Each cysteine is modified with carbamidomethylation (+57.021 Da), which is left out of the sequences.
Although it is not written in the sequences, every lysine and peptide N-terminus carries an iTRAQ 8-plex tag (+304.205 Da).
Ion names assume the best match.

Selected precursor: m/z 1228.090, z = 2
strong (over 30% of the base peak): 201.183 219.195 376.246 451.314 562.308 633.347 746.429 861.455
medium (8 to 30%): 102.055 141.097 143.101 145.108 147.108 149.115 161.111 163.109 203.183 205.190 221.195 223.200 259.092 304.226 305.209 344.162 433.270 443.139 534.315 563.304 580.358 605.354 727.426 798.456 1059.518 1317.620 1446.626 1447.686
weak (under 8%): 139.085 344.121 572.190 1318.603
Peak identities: 451.31 y1 +K, 580.36 y2 +E, 727.43 y3 +F, 798.46 y4 +A, 376.25 b1 +A, 433.27 b2 +G, 562.31 b3 +E, 633.35 b4 +A, 746.43 b5 +L, 861.46 b6 +D, 1059.52 b8-H3PO4, 1317.62 b10-H3PO4, 1446.63 b11-H3PO4, 534.32 a3, 605.35 a4, 259.09 int. EE, 102.06 imm(E), 305.21 intact tag, 563.30 b3 13C, 1318.60 b10-H3PO4 13C
Match: AGEALDS[Phospho]EEEELAFEK
Assignment confidence: 99%
Also possible: none

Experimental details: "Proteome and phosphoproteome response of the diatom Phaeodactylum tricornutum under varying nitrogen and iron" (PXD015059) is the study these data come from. The analysed material came from Phaeodactylum tricornutum. Recorded for this sample: material: cells; fraction: fraction 4. The peptides were measured on LTQ Orbitrap Velos.